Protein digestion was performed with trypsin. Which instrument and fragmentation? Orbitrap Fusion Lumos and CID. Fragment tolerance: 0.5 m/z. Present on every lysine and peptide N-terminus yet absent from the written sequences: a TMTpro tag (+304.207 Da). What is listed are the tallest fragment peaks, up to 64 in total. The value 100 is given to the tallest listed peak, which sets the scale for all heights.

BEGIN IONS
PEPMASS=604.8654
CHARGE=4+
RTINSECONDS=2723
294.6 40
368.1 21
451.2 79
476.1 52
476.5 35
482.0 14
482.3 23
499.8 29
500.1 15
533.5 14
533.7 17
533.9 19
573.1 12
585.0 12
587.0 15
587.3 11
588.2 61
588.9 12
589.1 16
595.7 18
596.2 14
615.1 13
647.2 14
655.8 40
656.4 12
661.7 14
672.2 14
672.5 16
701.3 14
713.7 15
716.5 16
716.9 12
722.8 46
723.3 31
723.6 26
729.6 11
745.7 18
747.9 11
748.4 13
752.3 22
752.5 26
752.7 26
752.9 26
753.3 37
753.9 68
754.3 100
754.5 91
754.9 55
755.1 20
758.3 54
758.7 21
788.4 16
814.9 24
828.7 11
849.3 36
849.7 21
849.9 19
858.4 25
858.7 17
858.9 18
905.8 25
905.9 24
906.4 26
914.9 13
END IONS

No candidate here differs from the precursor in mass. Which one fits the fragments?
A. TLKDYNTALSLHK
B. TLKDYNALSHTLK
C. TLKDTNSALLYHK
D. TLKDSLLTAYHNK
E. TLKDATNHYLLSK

TLKDYNTALSLHK, candidate A.

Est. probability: 99%
Interpreted peaks: 451.2 y1 or y9+++, 476.5 b3++, 533.9 b4++, 588.2 y2, 672.5 b6++, 701.3 y3, 722.8 b7++, 758.3 b8++, 788.4 y4, 858.4 b10++